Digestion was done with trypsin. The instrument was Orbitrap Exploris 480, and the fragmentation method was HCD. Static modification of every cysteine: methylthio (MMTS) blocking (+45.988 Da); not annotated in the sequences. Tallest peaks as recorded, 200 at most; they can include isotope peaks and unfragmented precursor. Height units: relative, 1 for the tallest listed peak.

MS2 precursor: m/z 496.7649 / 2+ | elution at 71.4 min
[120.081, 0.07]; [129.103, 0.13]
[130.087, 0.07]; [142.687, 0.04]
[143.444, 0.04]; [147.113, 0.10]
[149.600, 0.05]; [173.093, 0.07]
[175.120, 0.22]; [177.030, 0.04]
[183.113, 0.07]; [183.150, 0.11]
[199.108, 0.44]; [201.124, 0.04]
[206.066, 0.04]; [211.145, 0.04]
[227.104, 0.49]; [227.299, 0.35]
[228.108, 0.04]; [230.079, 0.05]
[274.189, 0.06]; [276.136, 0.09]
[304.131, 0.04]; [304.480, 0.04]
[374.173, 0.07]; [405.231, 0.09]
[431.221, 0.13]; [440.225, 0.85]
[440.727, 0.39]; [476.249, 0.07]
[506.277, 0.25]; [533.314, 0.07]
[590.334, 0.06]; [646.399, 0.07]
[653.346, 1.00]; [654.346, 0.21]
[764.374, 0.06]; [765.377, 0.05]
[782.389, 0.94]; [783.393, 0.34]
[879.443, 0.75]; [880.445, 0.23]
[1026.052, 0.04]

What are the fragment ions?
ion	m/z
y1+	175.120
y2+	274.189
y3+	405.231
y4+	506.277
y5+	653.346
y6+	782.389
y7+	879.443
y7++	440.225
b2+	211.145
y6-H2O+	764.374
y7-H2O++	431.221
a2+	183.150
int. PE-CO	199.108
int. PE	227.104
int. PEF	374.173
imm(F)	120.081
int. PE isotope	228.108
y7++ isotope	440.727
y5+ isotope	654.346
y6-H2O+ isotope	765.377
y6+ isotope	783.393
y7+ isotope	880.445

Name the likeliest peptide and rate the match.
IPEFTMVR
Reliability: confident, 99%

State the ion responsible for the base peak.
The signal at m/z 653.346 is annotated y5+: the last 5 residues (FTMVR), charge 1+.